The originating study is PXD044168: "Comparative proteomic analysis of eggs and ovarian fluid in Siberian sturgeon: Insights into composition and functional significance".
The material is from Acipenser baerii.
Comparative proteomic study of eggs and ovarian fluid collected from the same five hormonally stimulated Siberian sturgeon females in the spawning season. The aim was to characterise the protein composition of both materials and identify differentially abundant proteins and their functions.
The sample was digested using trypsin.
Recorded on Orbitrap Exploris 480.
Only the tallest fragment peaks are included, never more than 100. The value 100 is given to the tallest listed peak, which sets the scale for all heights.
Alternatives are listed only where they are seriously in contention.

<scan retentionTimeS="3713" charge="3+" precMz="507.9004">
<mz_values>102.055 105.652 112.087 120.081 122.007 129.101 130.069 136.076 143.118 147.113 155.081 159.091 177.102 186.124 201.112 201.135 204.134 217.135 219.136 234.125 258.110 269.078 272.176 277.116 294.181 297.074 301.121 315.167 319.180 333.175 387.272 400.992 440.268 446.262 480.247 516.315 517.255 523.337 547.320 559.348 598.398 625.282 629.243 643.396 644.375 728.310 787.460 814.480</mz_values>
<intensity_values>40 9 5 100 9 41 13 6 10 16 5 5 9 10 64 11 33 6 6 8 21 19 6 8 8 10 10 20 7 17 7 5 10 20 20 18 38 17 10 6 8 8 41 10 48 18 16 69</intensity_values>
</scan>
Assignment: AKNFGFEVC(+45.99)FEGK (confident, 99%)
Chemical formula: C69H100N16O19S2 | Calculated mass: 1520.6792 Da | Matched intensity: 39% | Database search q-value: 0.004 | Precursor neutral mass: 1520.679 Da | Stretches of unproven order: A1-E7
Peak annotations:
m/z 147.113: y1
m/z 204.134: y2
m/z 333.175: y3
m/z 480.247: y4
m/z 629.243: y5
m/z 728.310: y6
m/z 129.101: y1-H2O
m/z 186.124: y2-H2O
m/z 315.167: y3-H2O
m/z 102.055: imm E
m/z 120.081: imm F
Probable co-eluting peptide: AEGLQEVLR [z=2] - b3 258.110, y3 387.272, y4 516.315, y5 644.375, y7 814.480